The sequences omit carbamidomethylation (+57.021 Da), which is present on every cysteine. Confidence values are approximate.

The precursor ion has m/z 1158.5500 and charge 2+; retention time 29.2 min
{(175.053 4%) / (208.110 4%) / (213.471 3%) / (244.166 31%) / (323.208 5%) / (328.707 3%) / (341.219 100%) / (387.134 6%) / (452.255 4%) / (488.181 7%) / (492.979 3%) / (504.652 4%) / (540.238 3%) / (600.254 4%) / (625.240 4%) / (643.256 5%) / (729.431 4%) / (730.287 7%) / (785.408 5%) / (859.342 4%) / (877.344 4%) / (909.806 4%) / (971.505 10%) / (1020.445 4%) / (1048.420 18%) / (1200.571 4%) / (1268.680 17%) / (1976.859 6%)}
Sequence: [Carbamyl]-METTHSFGNPSISVSTQQPPK (highly likely, 90%)
Mods: carbamylation on the N-terminus; Elemental formula: C98H154N28O35S; Precursor mass error: +0.1 ppm; Protein match: Lipoma-preferred partner (LPP, Q93052); Residues: 23-43; Taxon: Homo sapiens; Neutral mass: 2315.085 Da; Stretches of unproven order: E2-H5, G8-N9, P10-I12, S13-V14, S15-Q18, P20-K21
Assignments: y2 (244.17), y3 (341.22), y7 (785.41), y9 (971.51), y12 (1268.68), b1 (175.05), b5 (643.26), b6 (730.29), b7 (877.34), b9 (1048.42), y3-H2O (323.21), y4-NH3 (452.26), b3-H2O (387.13), b4-H2O (488.18), b5-H2O (625.24), b7-H2O (859.34)

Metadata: Sample species: Homo sapiens. Cleavage enzyme: trypsin. MS/MS fragmentation: HCD.